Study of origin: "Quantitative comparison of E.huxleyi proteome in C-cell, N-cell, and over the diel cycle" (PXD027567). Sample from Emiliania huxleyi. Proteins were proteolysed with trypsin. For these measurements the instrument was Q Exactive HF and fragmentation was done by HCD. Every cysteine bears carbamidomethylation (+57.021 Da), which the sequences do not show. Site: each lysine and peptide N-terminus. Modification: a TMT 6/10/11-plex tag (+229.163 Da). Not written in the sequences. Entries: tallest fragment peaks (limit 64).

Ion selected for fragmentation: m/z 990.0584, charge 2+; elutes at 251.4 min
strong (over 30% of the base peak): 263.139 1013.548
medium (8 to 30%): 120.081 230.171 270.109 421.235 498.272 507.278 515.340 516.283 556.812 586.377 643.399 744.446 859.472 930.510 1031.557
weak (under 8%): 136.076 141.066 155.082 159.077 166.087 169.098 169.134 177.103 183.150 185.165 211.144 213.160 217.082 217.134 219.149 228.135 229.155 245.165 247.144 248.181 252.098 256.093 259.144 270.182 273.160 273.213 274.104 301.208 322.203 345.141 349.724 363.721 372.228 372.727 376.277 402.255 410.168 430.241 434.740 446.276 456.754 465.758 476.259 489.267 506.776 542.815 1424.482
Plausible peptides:
* ATLAGTDATVLGFVGLPF 99%
Elemental formula: C90[13C]4H148N19[15N]O26
Precursor mass error: +2.2 ppm
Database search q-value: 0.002
Protein match: Uroporphyrinogen decarboxylase (UROD1, R1G0H9)
Location: 162-179
Protein's organism: Emiliania huxleyi
Neutral mass: 1978.102 Da
Specificity: one end was not made by the enzyme
Ions assigned: 120.081 = Imm-F; 141.066 = int. GT-H2O; 159.077 = int. GT; 166.087 = y_1; 183.150 = int. LP-CO; 185.165 = int. VL-CO; 211.144 = int. LP; 213.160 = int. VL; 217.082 = int. TD; 219.149 = int. FV-CO; 230.171 = tag ion; 247.144 = int. FV; 256.093 = int. GTD-H2O; 263.139 = y_2; 270.182 = int. VLG; 273.213 = a_1; 274.104 = int. GTD; 301.208 = b_1; 345.141 = int. AGTD; 402.255 = b_2; 515.340 = b_3; 586.377 = b_4; 643.399 = b_5; 744.446 = b_6; 859.472 = b_7; 930.510 = b_8; 1013.548 = b_9-H2O; 1031.557 = b_9